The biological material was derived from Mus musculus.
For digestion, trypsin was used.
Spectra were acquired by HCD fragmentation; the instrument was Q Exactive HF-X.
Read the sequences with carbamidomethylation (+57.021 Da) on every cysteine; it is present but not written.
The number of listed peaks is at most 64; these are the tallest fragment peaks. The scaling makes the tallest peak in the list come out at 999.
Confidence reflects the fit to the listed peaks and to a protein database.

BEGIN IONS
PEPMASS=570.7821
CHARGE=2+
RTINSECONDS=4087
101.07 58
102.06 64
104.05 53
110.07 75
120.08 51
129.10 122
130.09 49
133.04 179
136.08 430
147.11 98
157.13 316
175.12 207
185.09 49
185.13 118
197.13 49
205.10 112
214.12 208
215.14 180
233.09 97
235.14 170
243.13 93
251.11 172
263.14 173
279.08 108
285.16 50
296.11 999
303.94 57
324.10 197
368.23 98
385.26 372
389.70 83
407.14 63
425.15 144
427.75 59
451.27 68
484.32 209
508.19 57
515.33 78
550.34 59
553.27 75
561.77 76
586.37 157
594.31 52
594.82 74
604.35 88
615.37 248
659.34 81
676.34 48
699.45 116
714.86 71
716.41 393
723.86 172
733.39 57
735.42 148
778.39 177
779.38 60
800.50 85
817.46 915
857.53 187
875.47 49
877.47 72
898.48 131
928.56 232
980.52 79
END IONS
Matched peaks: {"y1": 175.12, "y3": 385.26, "y4": 484.32, "y5": 615.37, "y6": 716.41, "y7": 817.46, "y8": 980.52, "b2": 324.10, "b3": 425.15, "y3-NH3": 368.23, "b3-H2O": 407.14, "b4-H2O": 508.19, "a1": 133.04, "a2": 296.11, "p-H2O++": 561.77, "internal-VP": 197.13, "imm. M": 104.05, "imm. Y": 136.08}
Possible sequences:
- CYTTMVPLR (prob. 0.99)
Modifications: only the fixed ones
Error: +2.5 ppm
Protein: Immunoglobulin J chain (Jchain, P01592)
Protein positions: 131-139
Organism: Mus musculus
Observed mass: 1139.550 Da
Likely interfering peptide: VNAGTLAVLQR (2+), giving b2 214.12, b3 285.16, y4 515.33, y5 586.37, y6 699.45, y7 800.50, y8 857.53, y9 928.56